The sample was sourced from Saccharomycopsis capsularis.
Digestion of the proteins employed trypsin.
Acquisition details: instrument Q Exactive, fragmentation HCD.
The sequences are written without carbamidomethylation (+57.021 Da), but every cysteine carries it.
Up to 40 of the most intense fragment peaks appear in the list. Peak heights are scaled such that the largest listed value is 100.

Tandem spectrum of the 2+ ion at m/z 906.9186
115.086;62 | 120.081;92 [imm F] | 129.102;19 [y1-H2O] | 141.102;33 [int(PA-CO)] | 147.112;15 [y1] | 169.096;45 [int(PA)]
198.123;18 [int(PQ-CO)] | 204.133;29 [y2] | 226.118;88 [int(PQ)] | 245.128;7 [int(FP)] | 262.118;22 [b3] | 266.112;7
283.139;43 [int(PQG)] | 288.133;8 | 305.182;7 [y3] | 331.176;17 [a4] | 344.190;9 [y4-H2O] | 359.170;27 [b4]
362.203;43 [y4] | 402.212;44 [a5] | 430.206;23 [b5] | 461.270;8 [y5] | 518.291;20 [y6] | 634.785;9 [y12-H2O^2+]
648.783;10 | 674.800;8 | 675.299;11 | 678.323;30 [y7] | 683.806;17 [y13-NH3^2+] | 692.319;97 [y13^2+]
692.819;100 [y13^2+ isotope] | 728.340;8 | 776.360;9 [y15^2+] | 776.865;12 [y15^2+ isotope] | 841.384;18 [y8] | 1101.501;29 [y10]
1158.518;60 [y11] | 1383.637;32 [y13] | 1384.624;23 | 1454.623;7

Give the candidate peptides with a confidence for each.
* GGFPAPQGPYYCGVGTGK, probability 99%

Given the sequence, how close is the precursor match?
By calculation the m/z is 906.9223, which means an error of -4.1 ppm.

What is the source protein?
Glutamine synthetase (DASC09_038540, A0AAV5QPD4, Saccharomycopsis crataegensis), residues 148 to 165; number of other genes with the same peptide: 1.

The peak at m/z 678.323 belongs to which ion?
m/z 678.323 is labelled y7, which refers to the last 7 residues (CGVGTGK), charge 1+.

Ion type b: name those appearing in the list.
b3, b4 and b5.